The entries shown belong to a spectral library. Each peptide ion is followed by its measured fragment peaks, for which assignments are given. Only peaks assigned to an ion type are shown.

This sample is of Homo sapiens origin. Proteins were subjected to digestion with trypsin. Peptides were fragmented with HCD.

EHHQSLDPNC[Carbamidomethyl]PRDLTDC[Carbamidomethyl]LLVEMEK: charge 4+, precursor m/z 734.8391
m/z 110.072 I 19 "imm. H"
m/z 129.102 I 14 "y1-H2O"
m/z 130.086 I 8 "y1-NH3"
m/z 133.043 I 35 "imm. C(cam)"
m/z 147.113 I 19 "y1"
m/z 185.165 I 13 "int LV-CO"
m/z 212.103 I 10 "int PN"
m/z 213.160 I 12 "int LV"
m/z 229.118 I 15 "int LD"
m/z 249.098 I 8 "b2-H2O"
m/z 258.145 I 15 "y2-H2O"
m/z 266.124 I 9 "int HQ"
m/z 267.108 I 17 "b2"
m/z 276.156 I 16 "y2"
m/z 301.126 I 8 "b5-H2O^2+"
m/z 386.156 I 14 "b3-H2O"
m/z 404.167 I 18 "b3"
m/z 407.197 I 33 "y3"
m/z 415.183 I 21 "b7-H2O^2+"
m/z 424.188 I 27 "b7^2+"
m/z 532.224 I 9 "b4"
m/z 536.239 I 54 "y4"
m/z 601.247 I 18 "b5-H2O"
m/z 619.260 I 10 "b5"
m/z 635.307 I 96 "y5"
m/z 697.331 I 8 "y17^3+"
m/z 714.328 I 10 "b6-H2O"
m/z 732.345 I 9 "b6"
m/z 748.392 I 100 "y6"
m/z 829.358 I 24 "b7-H2O"
m/z 847.365 I 44 "b7"
m/z 850.386 I 8 "b14^2+"
m/z 859.927 I 18 "y14^2+"
m/z 861.477 I 27 "y7"
m/z 939.940 I 8 "y15^2+"
m/z 949.415 I 13 "b16-H2O^2+"
m/z 949.916 I 18 "b16-NH3^2+"
m/z 958.424 I 26 "b16^2+"
m/z 1021.513 I 8 "y8"
m/z 1029.927 I 13 "b17-NH3^2+"
m/z 1038.436 I 31 "b17^2+"
m/z 1045.493 I 24 "y17^2+"
m/z 1094.978 I 17 "b18^2+"
How sure: secure

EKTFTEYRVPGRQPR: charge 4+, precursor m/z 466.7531
m/z 120.082 I 18 "imm. F"
m/z 136.077 I 5 "imm. Y"
m/z 175.120 I 9 "y1"
m/z 221.130 I 50 "int TF-CO"
m/z 240.136 I 37 "b2-H2O"
m/z 249.125 I 11 "int TF"
m/z 258.147 I 5 "b2"
m/z 272.174 I 9 "y2"
m/z 320.174 I 3 "int YR"
m/z 341.183 I 6 "b3-H2O"
m/z 347.195 I 4 "y6-NH3^2+"
m/z 355.709 I 12 "y6^2+"
m/z 376.887 I 79 "y9^3+"
m/z 400.233 I 6 "y3"
m/z 405.245 I 9 "y7^2+"
m/z 419.902 I 4 "y10^3+"
m/z 453.584 I 27 "y11^3+"
m/z 462.251 I 7 "parent-H2O^4+"
m/z 462.502 I 8 "parent-NH3^4+"
m/z 474.781 I 7 "y8-NH3^2+"
m/z 488.257 I 3 "b4-H2O"
m/z 502.608 I 52 "y12^3+"
m/z 536.291 I 100 "y13^3+"
m/z 556.314 I 31 "y9-NH3^2+"
m/z 564.826 I 7 "y9^2+"
m/z 596.331 I 5 "y5-NH3"
m/z 620.836 I 17 "y10-NH3^2+"
m/z 671.359 I 35 "y11-NH3^2+"
m/z 679.872 I 14 "y11^2+"
m/z 693.384 I 13 "y6-NH3"
m/z 744.892 I 4 "y12-NH3^2+"
m/z 745.396 I 4 "y12-NH3^2+ isotope"
How sure: secure